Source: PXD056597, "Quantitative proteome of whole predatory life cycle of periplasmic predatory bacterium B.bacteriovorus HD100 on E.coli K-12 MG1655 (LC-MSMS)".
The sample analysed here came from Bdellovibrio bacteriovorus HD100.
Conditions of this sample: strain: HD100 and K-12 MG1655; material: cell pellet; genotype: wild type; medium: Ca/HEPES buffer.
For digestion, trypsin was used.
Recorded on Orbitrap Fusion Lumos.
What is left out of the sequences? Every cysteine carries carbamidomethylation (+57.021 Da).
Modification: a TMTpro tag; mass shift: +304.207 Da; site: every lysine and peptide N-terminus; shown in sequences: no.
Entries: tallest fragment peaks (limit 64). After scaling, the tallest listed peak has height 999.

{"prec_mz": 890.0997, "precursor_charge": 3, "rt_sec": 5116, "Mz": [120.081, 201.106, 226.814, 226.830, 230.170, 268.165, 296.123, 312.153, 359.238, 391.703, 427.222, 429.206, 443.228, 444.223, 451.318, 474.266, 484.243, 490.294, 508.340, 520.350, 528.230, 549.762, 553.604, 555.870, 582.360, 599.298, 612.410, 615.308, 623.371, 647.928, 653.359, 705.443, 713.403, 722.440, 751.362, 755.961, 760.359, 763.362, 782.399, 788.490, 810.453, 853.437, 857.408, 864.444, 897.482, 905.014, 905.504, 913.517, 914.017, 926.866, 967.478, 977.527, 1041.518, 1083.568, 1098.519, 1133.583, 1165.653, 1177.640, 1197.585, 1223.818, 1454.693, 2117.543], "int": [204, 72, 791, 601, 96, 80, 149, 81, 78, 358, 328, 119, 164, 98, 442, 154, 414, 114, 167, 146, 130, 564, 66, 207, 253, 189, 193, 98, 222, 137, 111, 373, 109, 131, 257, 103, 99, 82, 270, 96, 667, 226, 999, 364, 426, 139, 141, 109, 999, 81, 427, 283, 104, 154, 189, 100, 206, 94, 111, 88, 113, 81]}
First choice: GGAYEANMVAEGMWSPMMK [0.99]
Elemental formula: C104[13C]14H184N24[15N]4O33S4 | Calculated mass: 2667.2815 Da | Precursor error: -1.6 ppm | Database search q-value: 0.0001 | Source protein: Subtilisin-like serine protease (Bd2321, Q6MKR4) | Location: 314-332 | Precursor neutral mass: 2667.277 Da | Order not shown by the fragments: G1-A3, A10-G12
Assigned peaks:
451.318 y1+
490.294 b3+
582.360 y2+
599.298 y7-NH3++
653.359 b4+
713.403 y3+
782.399 b5+
810.453 y4+
853.437 b6+
897.482 y5+
967.478 b7+
1083.568 y6+
1098.519 b8+
1197.585 b9+
1454.693 b12+